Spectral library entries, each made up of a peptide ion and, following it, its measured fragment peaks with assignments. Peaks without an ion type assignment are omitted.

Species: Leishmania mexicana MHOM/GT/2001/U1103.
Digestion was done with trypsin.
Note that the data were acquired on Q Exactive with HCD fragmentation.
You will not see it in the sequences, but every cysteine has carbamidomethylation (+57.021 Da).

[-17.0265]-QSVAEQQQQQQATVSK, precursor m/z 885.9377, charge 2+
200.104 41 QA internal
201.087 543 AE internal
216.135 92 y2-H2O
234.144 999 y2
240.098 373 EQ-H2O internal
257.125 363 QQ internal
258.107 51 EQ internal
270.145 79 a3
280.129 375 b3-H2O
298.139 644 b3
311.135 86 AEQ-H2O internal
329.144 54 AEQ internal
333.214 258 y3
341.182 95 a4
369.177 482 b4
385.183 214 QQQ internal
429.208 52 QQAT internal
434.260 351 y4
498.218 187 b5
505.297 385 y5
513.241 58 QQQQ internal
616.334 80 y6-NH3
633.355 150 y6
744.389 96 y7-NH3
761.415 247 y7
872.447 67 y8-NH3
889.474 171 y8
1000.506 75 y9-NH3
1017.531 201 y9
1145.588 209 y10
P(correct): 99%